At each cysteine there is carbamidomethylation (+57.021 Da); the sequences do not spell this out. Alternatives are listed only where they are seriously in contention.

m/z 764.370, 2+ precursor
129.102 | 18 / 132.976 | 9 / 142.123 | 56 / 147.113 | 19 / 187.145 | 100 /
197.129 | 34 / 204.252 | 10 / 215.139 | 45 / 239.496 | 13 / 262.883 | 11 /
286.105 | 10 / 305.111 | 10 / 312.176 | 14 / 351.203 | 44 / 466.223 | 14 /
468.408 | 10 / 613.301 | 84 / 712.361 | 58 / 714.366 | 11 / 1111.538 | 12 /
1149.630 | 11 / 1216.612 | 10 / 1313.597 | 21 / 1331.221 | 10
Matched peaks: 147.113 (y1 +K) | 351.203 (y3 +GF) | 466.223 (y4 +D) | 613.301 (y5 +F) | 712.361 (y6 +V) | 1111.538 (y10) | 1313.597 (y12 +SD) | 215.139 (b2 +IT) | 129.102 (y1-H2O) | 197.129 (b2-H2O) | 187.145 (a2)
Top candidate: ITSDGDNIVFDGFK
Reliability: very strong, 99%
PTMs: none; Share of listed intensity explained: 71%; Organism: Verticillium dahliae; Precursor neutral mass: 1526.725 Da

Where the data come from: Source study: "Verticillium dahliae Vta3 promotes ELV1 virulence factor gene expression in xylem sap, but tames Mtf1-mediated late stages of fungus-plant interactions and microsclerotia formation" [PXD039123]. Organism of origin: Verticillium dahliae JR2. Proteolysis: trypsin. Instrument = Q Exactive HF. Fragments with a clear isotope pattern were recalculated as singly charged ions.